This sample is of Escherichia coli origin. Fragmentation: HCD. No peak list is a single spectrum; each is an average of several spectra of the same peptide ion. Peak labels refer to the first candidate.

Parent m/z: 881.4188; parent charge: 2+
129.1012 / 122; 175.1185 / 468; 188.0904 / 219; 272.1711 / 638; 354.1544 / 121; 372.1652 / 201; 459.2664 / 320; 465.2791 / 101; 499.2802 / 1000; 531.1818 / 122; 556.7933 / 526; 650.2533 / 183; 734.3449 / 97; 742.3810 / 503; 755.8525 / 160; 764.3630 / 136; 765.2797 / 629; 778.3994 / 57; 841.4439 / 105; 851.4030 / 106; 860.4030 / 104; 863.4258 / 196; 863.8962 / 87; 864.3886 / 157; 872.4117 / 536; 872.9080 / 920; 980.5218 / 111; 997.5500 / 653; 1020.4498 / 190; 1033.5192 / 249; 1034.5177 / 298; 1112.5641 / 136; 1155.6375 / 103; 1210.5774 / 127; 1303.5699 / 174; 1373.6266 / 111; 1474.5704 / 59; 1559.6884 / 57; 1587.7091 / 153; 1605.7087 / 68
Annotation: 175.12 y1 +R | 459.27 y4 +VGQ | 742.38 y7 +PGE | 997.55 y9 +VR | 499.28 y9²⁺ | 1112.56 y10 +D | 556.79 y10²⁺ | 764.36 y13²⁺ +HYD | 372.17 b3 +FSH | 650.25 b5 +YD | 765.28 b6 +D | 1020.45 b8 +VR | 1303.57 b11 +PGE | 1587.71 b14 +VGQ | 980.52 y9-NH3 | 1210.58 y11-NH3 | 1373.63 y12-NH3 | 755.85 y13-NH3²⁺ | 354.15 b3-H2O | 872.41 precursor-H2O²⁺ | 872.91 precursor-NH3²⁺ | 531.18 int(HYDD)
Peptide call: FSHYDDVRPGEVGQR
P(correct): 99%
Chemical formula: C76H112N24O25; Calculated mass: 1760.8230 Da; Species: Escherichia coli